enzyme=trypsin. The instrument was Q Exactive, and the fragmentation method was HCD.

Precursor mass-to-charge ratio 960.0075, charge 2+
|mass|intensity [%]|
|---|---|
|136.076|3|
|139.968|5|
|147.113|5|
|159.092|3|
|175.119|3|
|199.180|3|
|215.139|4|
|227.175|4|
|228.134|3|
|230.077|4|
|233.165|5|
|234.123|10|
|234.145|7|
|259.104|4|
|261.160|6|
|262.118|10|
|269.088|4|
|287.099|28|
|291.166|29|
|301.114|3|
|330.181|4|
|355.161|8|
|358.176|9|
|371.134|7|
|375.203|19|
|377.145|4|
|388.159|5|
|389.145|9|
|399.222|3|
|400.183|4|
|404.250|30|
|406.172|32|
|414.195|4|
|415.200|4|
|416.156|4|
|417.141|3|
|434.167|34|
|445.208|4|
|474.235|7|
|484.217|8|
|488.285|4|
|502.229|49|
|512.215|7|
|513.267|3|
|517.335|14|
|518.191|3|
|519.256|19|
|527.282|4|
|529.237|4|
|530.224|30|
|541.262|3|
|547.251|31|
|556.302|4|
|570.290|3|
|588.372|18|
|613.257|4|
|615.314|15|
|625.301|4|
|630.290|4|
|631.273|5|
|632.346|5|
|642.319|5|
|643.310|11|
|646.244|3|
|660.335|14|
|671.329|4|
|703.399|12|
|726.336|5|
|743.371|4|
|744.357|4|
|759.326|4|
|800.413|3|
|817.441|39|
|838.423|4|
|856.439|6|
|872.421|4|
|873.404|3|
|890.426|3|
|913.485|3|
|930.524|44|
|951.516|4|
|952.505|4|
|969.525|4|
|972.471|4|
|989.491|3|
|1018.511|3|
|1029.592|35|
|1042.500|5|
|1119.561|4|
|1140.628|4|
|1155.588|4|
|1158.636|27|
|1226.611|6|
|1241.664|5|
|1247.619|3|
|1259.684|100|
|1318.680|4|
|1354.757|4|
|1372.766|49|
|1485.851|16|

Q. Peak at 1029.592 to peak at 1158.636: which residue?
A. Gap 129.044: glutamate (E), residue mass 129.043.

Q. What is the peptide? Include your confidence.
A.
* GDNFLITEVLNDALLGSK - 99%

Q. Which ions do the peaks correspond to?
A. y1 = 147.113, int LI-CO = 199.180, int IT = 215.139, int LI = 227.175, int LN = 228.134, int DN = 230.077, int FL-CO = 233.165, int NF-CO = 234.123, y2 = 234.145, a3 = 259.104, int FL = 261.160, int NF = 262.118, b3-H2O = 269.088, b3 = 287.099, y3 = 291.166, int NDA = 301.114, int NFL = 375.203, int DNF = 377.145, y4 = 404.250, a4 = 406.172, int LNDA = 414.195, b4-H2O = 416.156, b4-NH3 = 417.141, b4 = 434.167, int NFLI = 488.285, y5 = 517.335, a5 = 519.256, b5-H2O = 529.237, b5-NH3 = 530.224, b5 = 547.251, y6 = 588.372, b6-H2O = 642.319, b6-NH3 = 643.310, b6 = 660.335, y7 = 703.399, b7-H2O = 743.371, b7-NH3 = 744.357, y8-NH3 = 800.413, y8 = 817.441, b8-H2O = 872.421, b8-NH3 = 873.404, b8 = 890.426, y9 = 930.524, b9-NH3 = 972.471, b9 = 989.491, y10 = 1029.592, y11-H2O = 1140.628, y11 = 1158.636, y12-H2O = 1241.664, y12 = 1259.684, y13-H2O = 1354.757, y13 = 1372.766, y14 = 1485.851

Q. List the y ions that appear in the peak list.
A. y1, y2, y3, y4, y5, y6, y7, y8, y9, y10, y11, y12, y13 and y14.

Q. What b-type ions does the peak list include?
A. b3, b4, b5, b6, b8 and b9.

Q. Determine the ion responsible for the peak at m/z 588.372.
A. The annotation at m/z 588.372 is y6, which stands for the last 6 residues (ALLGSK), charge 1+.

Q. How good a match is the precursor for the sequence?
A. m/z (calc) = 960.0097; error = -2.2 ppm.